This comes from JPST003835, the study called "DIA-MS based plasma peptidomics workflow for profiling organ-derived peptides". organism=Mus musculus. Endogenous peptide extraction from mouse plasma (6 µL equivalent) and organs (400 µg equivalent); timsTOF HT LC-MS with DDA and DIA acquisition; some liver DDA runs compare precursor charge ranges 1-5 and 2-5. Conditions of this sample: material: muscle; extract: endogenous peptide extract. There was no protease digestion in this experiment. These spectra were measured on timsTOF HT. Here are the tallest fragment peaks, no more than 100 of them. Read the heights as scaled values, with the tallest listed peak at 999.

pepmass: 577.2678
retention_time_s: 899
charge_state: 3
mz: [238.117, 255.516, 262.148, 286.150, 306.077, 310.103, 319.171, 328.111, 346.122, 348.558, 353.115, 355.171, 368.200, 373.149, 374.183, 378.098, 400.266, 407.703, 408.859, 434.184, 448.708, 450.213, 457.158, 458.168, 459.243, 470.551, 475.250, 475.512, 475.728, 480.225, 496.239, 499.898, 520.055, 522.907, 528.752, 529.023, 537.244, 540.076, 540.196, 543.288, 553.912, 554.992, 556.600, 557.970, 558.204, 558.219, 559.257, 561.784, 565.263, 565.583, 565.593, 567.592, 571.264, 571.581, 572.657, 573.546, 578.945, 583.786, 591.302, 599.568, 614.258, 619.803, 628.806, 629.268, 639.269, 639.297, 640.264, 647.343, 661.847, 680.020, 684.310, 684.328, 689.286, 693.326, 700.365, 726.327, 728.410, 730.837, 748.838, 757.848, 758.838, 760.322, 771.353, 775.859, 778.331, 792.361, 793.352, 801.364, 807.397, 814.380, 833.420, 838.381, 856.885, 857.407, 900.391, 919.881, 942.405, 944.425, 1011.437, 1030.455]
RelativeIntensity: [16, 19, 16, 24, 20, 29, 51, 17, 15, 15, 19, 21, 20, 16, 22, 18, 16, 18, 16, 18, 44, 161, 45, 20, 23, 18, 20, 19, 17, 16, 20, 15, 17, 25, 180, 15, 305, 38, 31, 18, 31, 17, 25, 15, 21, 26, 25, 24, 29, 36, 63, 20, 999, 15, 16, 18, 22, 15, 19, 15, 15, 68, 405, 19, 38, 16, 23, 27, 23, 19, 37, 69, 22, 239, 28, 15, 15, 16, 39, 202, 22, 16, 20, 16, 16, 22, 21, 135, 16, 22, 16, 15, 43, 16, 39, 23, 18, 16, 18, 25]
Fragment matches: 262.148 is y2 +SR; 319.171 is y3 +G; 450.213 is y4 +M; 537.244 is y5 +S; 684.310 is y6 +F; 771.353 is y7 +S; 900.391 is y8 +E; 528.752 is y9²⁺ +R; 628.806 is y11²⁺ +TV; 693.326 is y12²⁺ +E; 757.848 is y13²⁺ +E; 801.364 is y14²⁺ +S; 480.225 is b8²⁺; 778.331 is b14²⁺; 619.803 is y11-H2O²⁺; 684.328 is y12-H2O²⁺; 748.838 is y13-H2O²⁺; 792.361 is y14-H2O²⁺; 328.111 is b3-NH3; 457.158 is b4-NH3; 558.204 is b5-NH3; 942.405 is b8-NH3; 571.264 is prec-H2O³⁺; 571.581 is prec-NH3³⁺; 286.150 is int RE; 346.122 is int SEE
Best candidate: QSEETVRESFSMGSR (very strong)
Modified residues: none
Molecular formula: C69H112N22O28S
Monoisotopic mass: 1728.7737 Da
Intensity explained: 67%
Backbone bonds with an ion: 13 of 14
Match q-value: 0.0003
Protein match: Seminal vesicle secretory protein 4 (Svs4, P18419)
Taxon: Mus musculus
Precursor neutral mass: 1728.782 Da